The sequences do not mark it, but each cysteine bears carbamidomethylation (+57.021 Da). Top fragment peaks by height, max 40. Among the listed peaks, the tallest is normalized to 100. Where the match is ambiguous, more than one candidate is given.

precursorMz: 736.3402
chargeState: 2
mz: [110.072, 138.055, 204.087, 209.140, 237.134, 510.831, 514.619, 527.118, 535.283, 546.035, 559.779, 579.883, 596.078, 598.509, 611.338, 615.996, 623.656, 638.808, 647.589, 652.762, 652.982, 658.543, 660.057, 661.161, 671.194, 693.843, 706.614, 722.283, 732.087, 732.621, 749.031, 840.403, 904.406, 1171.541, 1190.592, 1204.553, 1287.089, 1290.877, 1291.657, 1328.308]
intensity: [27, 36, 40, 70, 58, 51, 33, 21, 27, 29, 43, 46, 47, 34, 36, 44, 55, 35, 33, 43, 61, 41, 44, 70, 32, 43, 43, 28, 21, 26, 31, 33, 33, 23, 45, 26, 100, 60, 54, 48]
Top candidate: HVTTEPPTGM(ox)EEK - low
Neutral mass: 1470.666 Da
Explained peaks:
110.072	immonium H
209.140	a2
237.134	b2
904.406	y8
1171.541	y11-CH4SO

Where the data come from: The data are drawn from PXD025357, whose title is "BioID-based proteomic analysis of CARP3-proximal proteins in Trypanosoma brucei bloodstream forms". Sample from Trypanosoma brucei. Sample details: material: cells; time: bloodstream form. The proteins had been digested by trypsin. The instrument in this experiment was Q Exactive. Where isotope peaks gave a fragment's charge, it was converted to its singly charged m/z.